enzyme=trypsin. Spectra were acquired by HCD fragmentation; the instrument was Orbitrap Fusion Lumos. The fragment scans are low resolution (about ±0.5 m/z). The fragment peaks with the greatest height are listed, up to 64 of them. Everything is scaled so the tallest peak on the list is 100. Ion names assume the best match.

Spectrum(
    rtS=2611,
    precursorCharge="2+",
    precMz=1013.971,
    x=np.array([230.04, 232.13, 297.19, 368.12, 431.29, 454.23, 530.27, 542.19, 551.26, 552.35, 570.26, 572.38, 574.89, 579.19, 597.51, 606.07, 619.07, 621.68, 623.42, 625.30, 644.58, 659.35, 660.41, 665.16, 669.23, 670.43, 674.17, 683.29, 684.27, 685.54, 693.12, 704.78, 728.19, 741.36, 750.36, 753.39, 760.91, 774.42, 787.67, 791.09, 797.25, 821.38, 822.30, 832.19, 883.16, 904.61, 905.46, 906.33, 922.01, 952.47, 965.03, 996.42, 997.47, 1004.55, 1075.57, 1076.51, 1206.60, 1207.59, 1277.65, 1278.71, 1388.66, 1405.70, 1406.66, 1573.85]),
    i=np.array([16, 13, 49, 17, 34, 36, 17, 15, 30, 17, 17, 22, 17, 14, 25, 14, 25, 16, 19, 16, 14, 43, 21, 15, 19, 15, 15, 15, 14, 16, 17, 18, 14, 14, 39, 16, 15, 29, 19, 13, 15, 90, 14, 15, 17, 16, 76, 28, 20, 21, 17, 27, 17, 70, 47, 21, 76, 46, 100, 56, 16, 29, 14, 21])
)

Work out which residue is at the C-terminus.
The residue is arginine (R).

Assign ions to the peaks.
232.13 y2; 431.29 y4; 530.27 y5; 659.35 y6; 774.42 y7; 905.46 y8; 1004.55 y9; 1075.57 y10; 1206.60 y11; 1277.65 y12; 1405.70 y13; 1573.85 y15; 787.67 y15^2+; 454.23 b5; 551.26 b6; 750.36 b8; 821.38 b9; 952.47 b10; 1388.66 y13-NH3; 660.41 y6 isotope; 822.30 b9 isotope; 906.33 y8 isotope; 1076.51 y10 isotope; 1207.59 y11 isotope; 1278.71 y12 isotope; 1406.66 y13 isotope

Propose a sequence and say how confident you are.
[Gln->pyro-Glu]-QIGGDPAQAMAVMDEVAQGR [secure]

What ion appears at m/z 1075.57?
The annotation at m/z 1075.57 is y10, which stands for the last 10 residues (AVMDEVAQGR), charge 1+.